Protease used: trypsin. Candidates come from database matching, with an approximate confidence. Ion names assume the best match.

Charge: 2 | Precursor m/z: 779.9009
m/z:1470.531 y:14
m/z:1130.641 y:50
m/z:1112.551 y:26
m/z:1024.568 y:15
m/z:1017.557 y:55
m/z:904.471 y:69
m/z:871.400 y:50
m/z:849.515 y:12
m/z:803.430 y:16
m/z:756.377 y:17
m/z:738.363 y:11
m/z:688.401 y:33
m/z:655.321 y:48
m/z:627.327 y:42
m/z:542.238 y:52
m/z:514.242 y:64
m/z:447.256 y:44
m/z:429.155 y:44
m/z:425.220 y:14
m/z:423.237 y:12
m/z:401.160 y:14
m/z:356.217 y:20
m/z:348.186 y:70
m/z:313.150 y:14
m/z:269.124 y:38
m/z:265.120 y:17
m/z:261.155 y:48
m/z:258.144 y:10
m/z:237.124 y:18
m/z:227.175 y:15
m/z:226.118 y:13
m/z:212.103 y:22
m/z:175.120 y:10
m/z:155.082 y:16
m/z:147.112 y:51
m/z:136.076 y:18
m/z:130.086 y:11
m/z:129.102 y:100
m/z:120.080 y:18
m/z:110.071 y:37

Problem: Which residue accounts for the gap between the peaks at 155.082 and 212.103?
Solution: Observed 57.021, residue mass 57.021, matched to glycine (G).

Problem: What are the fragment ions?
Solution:
y1-18: 129.102
y1-17: 130.086
y1: 147.112
b2: 155.082
b3: 212.103
int LL: 227.175
y2: 261.155
b4: 269.124
y3: 348.186
a5: 401.160
b5: 429.155
y4: 447.256
a6: 514.242
b6: 542.238
a7: 627.327
b7: 655.321
y6: 688.401
b8-18: 738.363
b8: 756.377
y7: 803.430
b9: 871.400
y8: 904.471
y9: 1017.557
b11: 1112.551
y10: 1130.641

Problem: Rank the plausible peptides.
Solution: PGGGC[Carbamidomethyl]LLTDIQVSNK, probability 99%

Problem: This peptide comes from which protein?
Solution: ATP-binding protein (DB721_08495, A0A7Z6SR14, Helicobacter pylori), residues 217 to 231; the same sequence is also encoded elsewhere (other genes: 37).

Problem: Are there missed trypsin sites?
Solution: The peptide contains none.

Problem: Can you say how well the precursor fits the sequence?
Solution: Calculated m/z: 779.8983; error: +3.3 ppm.

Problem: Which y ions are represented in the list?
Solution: y1, y2, y3, y4, y6, y7, y8, y9 and y10.